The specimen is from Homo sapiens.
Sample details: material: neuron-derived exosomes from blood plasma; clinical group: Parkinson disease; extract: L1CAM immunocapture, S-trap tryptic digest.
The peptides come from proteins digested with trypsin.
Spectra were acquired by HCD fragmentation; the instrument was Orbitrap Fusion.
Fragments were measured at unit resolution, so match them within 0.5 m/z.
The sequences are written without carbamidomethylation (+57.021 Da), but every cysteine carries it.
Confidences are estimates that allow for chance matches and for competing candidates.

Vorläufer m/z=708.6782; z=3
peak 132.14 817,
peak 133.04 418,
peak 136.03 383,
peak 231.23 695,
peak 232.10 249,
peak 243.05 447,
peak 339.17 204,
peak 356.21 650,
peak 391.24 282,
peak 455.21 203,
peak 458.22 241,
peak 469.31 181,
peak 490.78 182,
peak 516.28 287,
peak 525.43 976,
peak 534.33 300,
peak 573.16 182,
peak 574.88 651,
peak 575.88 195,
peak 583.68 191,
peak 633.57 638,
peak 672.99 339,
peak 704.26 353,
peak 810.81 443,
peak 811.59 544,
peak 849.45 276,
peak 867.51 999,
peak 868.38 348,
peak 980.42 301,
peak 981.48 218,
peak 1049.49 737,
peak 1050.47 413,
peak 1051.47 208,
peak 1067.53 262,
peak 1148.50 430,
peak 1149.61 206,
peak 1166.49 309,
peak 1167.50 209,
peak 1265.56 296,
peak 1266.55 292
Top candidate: MPCAEDYLSVVLNQLCVL (confidence 99%)
Mods: only the fixed ones | Precursor error: +1.2 ppm | Backbone bonds with an ion: 9 of 17 | Species: Homo sapiens | Termini: one end was not made by the enzyme | Order not fixed by the main ion series: M1-D6, Y7-L8, L12-Q14
Fragment assignments: 132.14: y1; 136.03: immonium Y; 231.23: y2; 391.24: y3; 490.78: b8 2+; 525.43: b9-H2O 2+; 534.33: b9 2+; 574.88: b10-H2O 2+; 583.68: b10 2+; 633.57: b11 2+; 704.26: b6; 810.81: b14 2+; 867.51: b15 2+; 980.42: b8; 981.48: b8 isotope; 1067.53: b9; 1148.50: b10-H2O; 1149.61: b10-H2O isotope; 1166.49: b10; 1167.50: b10 isotope; 1265.56: b11; 1266.55: b11 isotope